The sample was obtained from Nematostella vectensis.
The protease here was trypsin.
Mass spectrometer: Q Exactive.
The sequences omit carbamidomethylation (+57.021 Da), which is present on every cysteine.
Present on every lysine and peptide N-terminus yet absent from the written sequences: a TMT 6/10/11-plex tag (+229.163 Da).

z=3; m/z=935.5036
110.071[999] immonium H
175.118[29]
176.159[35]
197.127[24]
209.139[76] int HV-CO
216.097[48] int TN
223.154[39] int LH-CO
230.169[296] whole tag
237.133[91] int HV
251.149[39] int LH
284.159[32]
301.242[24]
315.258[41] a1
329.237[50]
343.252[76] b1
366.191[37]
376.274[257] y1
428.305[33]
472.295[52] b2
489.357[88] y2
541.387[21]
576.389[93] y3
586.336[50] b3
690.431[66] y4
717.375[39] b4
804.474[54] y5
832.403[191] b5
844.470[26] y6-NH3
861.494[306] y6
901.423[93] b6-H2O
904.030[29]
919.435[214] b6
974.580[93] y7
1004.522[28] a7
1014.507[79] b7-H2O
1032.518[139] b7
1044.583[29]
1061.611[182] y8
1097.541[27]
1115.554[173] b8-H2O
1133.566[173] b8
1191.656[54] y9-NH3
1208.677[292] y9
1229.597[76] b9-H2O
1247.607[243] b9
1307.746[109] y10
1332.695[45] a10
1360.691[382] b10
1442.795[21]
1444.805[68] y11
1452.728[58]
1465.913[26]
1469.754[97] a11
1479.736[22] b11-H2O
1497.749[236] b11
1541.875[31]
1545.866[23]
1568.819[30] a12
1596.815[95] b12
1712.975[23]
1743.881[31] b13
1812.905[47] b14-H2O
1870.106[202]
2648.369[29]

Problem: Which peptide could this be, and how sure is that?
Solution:
- IENMDSLTNLHVFSIGNNSLK (0.99)

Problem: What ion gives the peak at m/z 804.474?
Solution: The peak at m/z 804.474 belongs to y5, i.e. the last 5 residues (NNSLK), charge 1+.

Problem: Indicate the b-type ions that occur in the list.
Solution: b1, b2, b3, b4, b5, b6, b7, b8, b9, b10, b11, b12 and b13.

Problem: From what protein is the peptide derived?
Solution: Dynein regulatory complex subunit 3 (NEMVEDRAFT_v1g244599, A7SDZ3), residues 124 to 144.